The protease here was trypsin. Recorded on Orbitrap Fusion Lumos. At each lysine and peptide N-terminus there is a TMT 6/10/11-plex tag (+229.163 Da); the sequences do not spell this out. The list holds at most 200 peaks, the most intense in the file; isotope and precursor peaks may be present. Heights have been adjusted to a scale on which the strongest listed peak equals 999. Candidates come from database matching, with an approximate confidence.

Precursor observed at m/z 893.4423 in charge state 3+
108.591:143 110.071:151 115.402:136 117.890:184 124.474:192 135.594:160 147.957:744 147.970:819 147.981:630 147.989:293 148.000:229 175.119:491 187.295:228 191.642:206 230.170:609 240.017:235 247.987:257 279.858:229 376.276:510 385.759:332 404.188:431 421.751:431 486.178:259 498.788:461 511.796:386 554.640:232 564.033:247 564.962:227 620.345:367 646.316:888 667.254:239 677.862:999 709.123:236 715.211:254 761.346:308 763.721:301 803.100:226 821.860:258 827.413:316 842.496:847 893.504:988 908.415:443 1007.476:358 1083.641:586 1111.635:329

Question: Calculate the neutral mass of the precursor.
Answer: 2677.305 Da, calculated as (m/z − 1.00728) × 3.

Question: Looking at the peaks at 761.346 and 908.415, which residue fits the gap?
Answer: Peak-to-peak difference 147.069; matches phenylalanine (F), residue mass 147.068.

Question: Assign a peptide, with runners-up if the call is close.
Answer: LRDLDTPAQDSETVFDIENDR (confidence 99%)

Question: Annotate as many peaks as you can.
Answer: y_1 at 175.119, y_3 at 404.188, y_5 at 646.316, y_6 at 761.346, y_7 at 908.415, y_8 at 1007.476, b_5 at 842.496, b_5++ at 421.751, b_8 at 1111.635, b_9++ at 620.345, b_10++ at 677.862, b_7-H2O++ at 511.796, b_13-H2O++ at 827.413, a_8 at 1083.641, cleaved tag at 230.170

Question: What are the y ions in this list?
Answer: y1, y3, y5, y6, y7 and y8.

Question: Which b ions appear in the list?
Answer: b5, b8, b9 and b10.

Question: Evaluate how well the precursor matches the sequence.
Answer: Computed m/z 893.4417, giving +0.6 ppm error.

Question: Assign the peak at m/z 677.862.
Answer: The signal at m/z 677.862 is annotated b_10++: the first 10 residues (LRDLDTPAQD), charge 2+.